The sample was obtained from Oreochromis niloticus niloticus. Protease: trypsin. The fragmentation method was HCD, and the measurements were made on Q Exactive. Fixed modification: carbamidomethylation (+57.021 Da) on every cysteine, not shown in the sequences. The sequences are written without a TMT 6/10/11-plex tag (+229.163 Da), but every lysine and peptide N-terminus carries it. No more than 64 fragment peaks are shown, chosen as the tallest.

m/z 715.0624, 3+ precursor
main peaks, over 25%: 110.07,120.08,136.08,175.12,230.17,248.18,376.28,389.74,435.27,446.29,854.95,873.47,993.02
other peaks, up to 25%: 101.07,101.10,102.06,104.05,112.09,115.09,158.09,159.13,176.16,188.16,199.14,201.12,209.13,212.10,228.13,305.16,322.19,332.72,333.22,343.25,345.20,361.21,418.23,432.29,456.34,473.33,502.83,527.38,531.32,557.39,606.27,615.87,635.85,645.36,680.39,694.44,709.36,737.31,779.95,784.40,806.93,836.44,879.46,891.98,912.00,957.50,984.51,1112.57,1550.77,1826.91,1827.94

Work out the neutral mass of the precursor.
2142.165 Da, from (m/z − 1.00728) × 3.

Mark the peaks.
102.06 = immonium E, 104.05 = immonium M, 112.09 = immonium R-NH3, 120.08 = immonium F, 158.09 = y1-NH3, 175.12 = y1, 228.13 = int. GIG, 230.17 = tag ion, 305.16 = y2-NH3, 322.19 = y2, 333.22 = a1, 361.21 = b1, 418.23 = b2, 435.27 = y3, 531.32 = b3, 615.87 = b8²⁺, 635.85 = y8²⁺, 645.36 = b5, 680.39 = b9²⁺, 784.40 = y6, 806.93 = y12²⁺, 854.95 = b12²⁺, 873.47 = b7, 891.98 = y14²⁺

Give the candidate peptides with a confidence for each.
MGIGGLDKEFSDIFR
Conf.: high, 99%

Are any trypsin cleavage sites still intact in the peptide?
1 left uncut: after K8.

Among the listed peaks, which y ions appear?
y1, y2, y3, y6, y8, y12 and y14.

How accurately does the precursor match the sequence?
Using the theoretical m/z of 715.0589, one obtains an error of +4.9 ppm.

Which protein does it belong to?
Vesicle-fusing ATPase (NSF, A0A669BFU6), residues 255 to 269.